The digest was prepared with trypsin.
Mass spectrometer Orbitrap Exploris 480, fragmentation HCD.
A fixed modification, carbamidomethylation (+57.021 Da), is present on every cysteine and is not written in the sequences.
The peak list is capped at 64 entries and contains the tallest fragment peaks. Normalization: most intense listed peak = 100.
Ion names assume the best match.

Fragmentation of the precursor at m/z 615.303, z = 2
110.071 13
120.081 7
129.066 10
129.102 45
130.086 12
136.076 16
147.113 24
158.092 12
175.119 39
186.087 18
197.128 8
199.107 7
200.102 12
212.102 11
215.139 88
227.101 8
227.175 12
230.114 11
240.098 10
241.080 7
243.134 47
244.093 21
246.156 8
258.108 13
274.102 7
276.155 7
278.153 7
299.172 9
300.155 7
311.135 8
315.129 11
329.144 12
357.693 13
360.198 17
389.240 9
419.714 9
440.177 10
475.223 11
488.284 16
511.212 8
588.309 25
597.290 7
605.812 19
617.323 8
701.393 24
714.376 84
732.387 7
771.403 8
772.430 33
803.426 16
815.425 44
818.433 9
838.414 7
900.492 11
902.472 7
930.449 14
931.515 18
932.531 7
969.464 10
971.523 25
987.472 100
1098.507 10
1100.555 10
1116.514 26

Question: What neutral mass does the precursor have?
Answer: 1228.591 Da = 2 × (m/z − 1.00728).

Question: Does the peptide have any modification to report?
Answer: None.

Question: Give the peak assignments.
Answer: 987.472 y9 | 215.139 a2 | 714.376 y6 | 243.134 b2 | 815.425 y7 | 175.119 y1 | 1116.514 y10 | 488.284 y4 | 930.449 y8 | 357.693 y6 2+ | 158.092 y1-NH3 | 1098.507 y10-H2O | 969.464 y9-H2O | 617.323 y5 | 227.101 internal PE | 199.107 internal TP | 274.102 internal GDT | 300.155 b3

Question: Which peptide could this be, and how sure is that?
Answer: LEGDTPEALER, 0.99

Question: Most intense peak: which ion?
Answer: m/z 987.472 represents y9, namely the last 9 residues (GDTPEALER), charge 1+.

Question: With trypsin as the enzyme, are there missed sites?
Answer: No missed cleavages.

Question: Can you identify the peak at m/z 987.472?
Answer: m/z 987.472 is assigned as y9, that is, the last 9 residues (GDTPEALER), charge 1+.

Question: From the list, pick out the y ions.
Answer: y1, y4, y5, y6, y7, y8, y9 and y10.